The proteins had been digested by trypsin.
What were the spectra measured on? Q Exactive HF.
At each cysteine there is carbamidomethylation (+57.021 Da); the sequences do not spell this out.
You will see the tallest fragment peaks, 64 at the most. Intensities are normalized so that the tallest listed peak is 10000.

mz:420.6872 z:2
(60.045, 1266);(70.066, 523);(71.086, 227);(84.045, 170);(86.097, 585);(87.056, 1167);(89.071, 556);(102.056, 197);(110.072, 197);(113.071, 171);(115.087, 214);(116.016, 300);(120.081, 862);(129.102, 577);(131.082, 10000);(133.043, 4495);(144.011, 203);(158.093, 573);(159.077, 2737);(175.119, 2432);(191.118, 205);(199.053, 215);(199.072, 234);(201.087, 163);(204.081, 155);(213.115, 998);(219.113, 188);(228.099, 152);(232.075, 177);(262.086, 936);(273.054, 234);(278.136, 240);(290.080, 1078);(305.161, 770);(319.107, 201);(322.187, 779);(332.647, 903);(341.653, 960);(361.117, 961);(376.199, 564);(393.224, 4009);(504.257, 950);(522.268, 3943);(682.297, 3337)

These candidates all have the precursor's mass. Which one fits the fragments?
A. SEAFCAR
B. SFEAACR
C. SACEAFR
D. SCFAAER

Candidate C.

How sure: near certain, 99%
Assignments: 175.119 y1 +R | 322.187 y2 +F | 393.224 y3 +A | 522.268 y4 +E | 682.297 y5 +C | 341.653 y5^2 | 159.077 b2 +SA | 319.107 b3 +C | 158.093 y1-NH3 | 305.161 y2-NH3 | 376.199 y3-NH3 | 504.257 y4-H2O | 332.647 y5-H2O^2 | 60.045 a1 | 131.082 a2 | 191.118 int AF-CO | 201.087 int EA | 204.081 int AC-CO | 219.113 int AF | 232.075 int AC | 262.086 int CE-CO | 290.080 int CE | 361.117 int ACE | 84.045 imm E-H2O | 102.056 imm E | 120.081 imm F | 133.043 imm C(cam)